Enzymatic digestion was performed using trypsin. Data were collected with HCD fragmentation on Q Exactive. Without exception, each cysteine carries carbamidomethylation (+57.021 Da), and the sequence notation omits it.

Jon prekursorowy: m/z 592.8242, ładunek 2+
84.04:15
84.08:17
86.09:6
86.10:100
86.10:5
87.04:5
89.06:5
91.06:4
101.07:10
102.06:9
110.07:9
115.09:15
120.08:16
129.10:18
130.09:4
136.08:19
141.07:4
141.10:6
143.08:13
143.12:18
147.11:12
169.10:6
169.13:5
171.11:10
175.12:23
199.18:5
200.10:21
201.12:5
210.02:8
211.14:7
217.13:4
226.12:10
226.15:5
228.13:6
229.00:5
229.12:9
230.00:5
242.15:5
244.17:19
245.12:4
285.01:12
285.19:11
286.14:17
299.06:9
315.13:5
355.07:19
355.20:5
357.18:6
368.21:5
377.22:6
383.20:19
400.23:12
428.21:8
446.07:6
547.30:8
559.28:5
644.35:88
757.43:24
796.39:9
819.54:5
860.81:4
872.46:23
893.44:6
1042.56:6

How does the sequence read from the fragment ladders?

The precursor is at m/z 592.8242, its charge is 2+, and its neutral mass is 1183.634 Da.

The y series goes from the C-terminus, and its starting value is water plus a proton (19.018):
y1 175.12: +156.10 = R
y3 400.23: +225.11 = maybe P + Q; order not shown
y4 547.30: +147.07 = F
y5 644.35: +97.05 = P
y6 757.43: +113.08 = L/I
y7 872.46: +115.03 = D
y9 1042.56: +170.10 = maybe A + V, or G + L/I; order not shown
Subtracting the last y ion from MH+: 142.08 = tentatively A + A

b-ion ladder, read starting at the N-terminus, from a single proton (1.007):
b2 143.08: +142.07 = tentatively A + A
b3 200.10: +57.02 = G
b5 428.21: +228.11 = maybe D + L/I, or E + V, or M + P; order not shown

Joining the ladders at b 200.10 and y 872.46: 113.09 = L/I

Together the steps give <gap 142.07>GLDLPF<gap 225.11>R, with each open stretch written as its mass. I and L are not distinguished.

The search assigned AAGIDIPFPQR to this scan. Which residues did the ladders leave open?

142.07 Da is AA, whose residues add up to 142.074.
225.11 Da is PQ, whose residues add up to 225.111.
Whole peptide: calculated 1183.635 Da, measured 1183.634.

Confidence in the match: 0.99
Assigned peaks: 175.12 y1, 400.23 y3, 547.30 y4, 644.35 y5, 757.43 y6, 872.46 y7, 1042.56 y9, 143.08 b2, 200.10 b3, 428.21 b5, 383.20 y3-NH3, 115.09 a2, 143.12 internal GI-CO, 171.11 internal GI, 201.12 internal ID-CO, 211.14 internal IP, 226.12 internal PQ, 229.12 internal ID, 242.15 internal AGI, 286.14 internal GID, 357.18 internal AGID, 84.04 immonium Q-NH3, 86.10 immonium L/I, 101.07 immonium Q, 120.08 immonium F